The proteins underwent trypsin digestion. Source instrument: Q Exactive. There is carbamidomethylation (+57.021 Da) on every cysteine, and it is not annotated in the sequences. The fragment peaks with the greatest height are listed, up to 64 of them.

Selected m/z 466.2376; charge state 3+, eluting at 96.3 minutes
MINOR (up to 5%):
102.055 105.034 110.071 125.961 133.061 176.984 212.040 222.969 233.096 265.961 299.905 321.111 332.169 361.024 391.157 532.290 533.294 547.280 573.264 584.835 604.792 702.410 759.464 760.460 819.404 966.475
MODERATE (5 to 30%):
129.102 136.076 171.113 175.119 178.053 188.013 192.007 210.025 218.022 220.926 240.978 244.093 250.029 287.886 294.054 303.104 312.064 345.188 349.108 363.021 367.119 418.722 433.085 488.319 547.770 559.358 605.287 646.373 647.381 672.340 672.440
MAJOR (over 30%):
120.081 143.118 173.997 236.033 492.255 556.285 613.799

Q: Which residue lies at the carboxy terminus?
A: Arginine, symbol R.

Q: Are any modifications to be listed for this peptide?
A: Negative.

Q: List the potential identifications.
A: GLDQFFGRETAR [almost certain, 99%]

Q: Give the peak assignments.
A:
m/z 102.055: imm. E
m/z 120.081: imm. F
m/z 143.118: a2+
m/z 171.113: b2+
m/z 175.119: y1+
m/z 244.093: internal DQ
m/z 345.188: y6++
m/z 391.157: internal DQF
m/z 418.722: y7++
m/z 492.255: y8++
m/z 547.280: y9-H2O++
m/z 547.770: y9-NH3++
m/z 556.285: y9++
m/z 604.792: y10-H2O++
m/z 605.287: y10-NH3++
m/z 613.799: y10++
m/z 672.340: y6-NH3+
m/z 819.404: y7-NH3+
m/z 966.475: y8-NH3+

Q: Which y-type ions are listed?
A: y1, y6, y7, y8, y9 and y10.

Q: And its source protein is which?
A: Small ribosomal subunit protein uS9 (rpsI, Q9HVY3), residues 34 to 45.